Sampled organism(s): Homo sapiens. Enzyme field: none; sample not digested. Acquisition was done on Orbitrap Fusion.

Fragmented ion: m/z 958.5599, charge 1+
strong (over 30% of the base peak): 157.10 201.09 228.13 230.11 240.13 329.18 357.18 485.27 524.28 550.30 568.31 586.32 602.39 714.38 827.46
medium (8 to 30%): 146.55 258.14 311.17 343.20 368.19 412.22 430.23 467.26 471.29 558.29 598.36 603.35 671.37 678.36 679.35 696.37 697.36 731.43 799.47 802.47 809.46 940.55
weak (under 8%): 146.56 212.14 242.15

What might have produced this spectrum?
  GVAEKTQLL (confidence 0.99)

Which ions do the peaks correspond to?
m/z 157.10: b2
m/z 201.09: int AE
m/z 228.13: b3
m/z 230.11: int TQ
m/z 240.13: int EK-H2O
m/z 242.15: int QL
m/z 258.14: int EK
m/z 329.18: a4
m/z 343.20: int TQL
m/z 357.18: b4
m/z 430.23: int AEKT
m/z 467.26: b5-H2O
m/z 471.29: int KTQL
m/z 485.27: b5
m/z 568.31: b6-H2O
m/z 586.32: b6
m/z 602.39: y5
m/z 696.37: b7-H2O
m/z 697.36: b7-NH3
m/z 714.38: b7
m/z 731.43: y6
m/z 799.47: a8
m/z 802.47: y7
m/z 809.46: b8-H2O
m/z 827.46: b8
m/z 940.55: precursor-H2O

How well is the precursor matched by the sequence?
From the calculated m/z, 958.5568, an error of +3.3 ppm follows.